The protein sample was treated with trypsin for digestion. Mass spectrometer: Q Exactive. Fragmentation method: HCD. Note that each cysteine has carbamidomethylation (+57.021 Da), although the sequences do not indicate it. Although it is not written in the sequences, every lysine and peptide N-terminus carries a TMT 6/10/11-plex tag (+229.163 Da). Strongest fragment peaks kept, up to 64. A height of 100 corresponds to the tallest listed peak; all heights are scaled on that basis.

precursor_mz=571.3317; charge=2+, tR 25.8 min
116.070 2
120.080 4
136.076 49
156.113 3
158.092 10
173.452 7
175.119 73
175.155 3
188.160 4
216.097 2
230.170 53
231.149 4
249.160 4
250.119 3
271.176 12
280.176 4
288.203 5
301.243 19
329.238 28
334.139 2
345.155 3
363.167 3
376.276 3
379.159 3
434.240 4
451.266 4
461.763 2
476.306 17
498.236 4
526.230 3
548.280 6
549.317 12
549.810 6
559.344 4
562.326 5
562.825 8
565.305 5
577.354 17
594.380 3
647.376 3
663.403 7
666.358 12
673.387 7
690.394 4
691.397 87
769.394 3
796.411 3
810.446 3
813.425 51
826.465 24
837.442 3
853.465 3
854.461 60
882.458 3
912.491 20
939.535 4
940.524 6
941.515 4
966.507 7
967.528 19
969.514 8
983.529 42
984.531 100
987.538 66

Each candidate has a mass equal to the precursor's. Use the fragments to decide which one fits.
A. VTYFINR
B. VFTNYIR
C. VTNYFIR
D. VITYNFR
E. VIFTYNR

B
b and y ions that find a matching peak: 5 for A, 11 for B, 6 for C, 4 for D and 4 for E.

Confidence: almost certain
Identified fragments:
imm. F: 120.080
imm. Y: 136.076
y1-NH3: 158.092
y1: 175.119
int TN: 216.097
intact tag: 230.170
y2-NH3: 271.176
y2: 288.203
a1: 301.243
b1: 329.238
int FTN-H2O: 345.155
int FTN: 363.167
int TNY: 379.159
y3-NH3: 434.240
y3: 451.266
b2: 476.306
int FTNY: 526.230
y4-NH3: 548.280
b3-H2O: 559.344
prec-H2O^2: 562.326
y4: 565.305
b3: 577.354
a4: 663.403
y5: 666.358
b4-H2O: 673.387
b4: 691.397
y6: 813.425
a5: 826.465
b5: 854.461